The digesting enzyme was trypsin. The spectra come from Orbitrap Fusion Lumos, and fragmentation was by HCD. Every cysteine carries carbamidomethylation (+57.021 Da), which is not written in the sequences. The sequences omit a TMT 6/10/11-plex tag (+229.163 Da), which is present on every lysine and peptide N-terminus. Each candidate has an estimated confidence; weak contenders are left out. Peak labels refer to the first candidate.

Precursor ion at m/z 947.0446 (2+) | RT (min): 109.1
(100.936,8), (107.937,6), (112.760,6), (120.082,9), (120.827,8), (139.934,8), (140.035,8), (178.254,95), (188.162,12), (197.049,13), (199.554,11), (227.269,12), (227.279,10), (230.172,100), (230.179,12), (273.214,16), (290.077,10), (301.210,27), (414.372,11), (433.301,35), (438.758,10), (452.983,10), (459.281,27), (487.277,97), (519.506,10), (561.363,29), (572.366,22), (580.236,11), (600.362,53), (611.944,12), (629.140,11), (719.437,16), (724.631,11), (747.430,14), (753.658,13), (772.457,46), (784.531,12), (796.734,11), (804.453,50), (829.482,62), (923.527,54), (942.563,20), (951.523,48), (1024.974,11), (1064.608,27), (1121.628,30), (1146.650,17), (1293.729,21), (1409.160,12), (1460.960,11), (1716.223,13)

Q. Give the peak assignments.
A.
mz,ion
120.082,immonium F
230.172,whole tag
273.214,a1
301.210,b1
433.301,y2
459.281,a3
487.277,b3
561.363,y4
572.366,a4
600.362,b4
719.437,a5
747.430,b5
772.457,y6
804.453,b6
829.482,y7
923.527,a7
942.563,y8
951.523,b7
1064.608,b8
1121.628,b9
1146.650,y10
1293.729,y11

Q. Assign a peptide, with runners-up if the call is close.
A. AGEIFGFLGPNGAGK (0.99)

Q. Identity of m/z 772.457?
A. The ion at m/z 772.457 is y6, corresponding to the last 6 residues (PNGAGK), charge 1+.

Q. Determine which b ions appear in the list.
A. b1, b3, b4, b5, b6, b7, b8 and b9.

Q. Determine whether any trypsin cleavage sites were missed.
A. The peptide contains none.

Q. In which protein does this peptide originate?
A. ABC transporter related (Dhaf_2557, B8FV75), residues 30 to 44.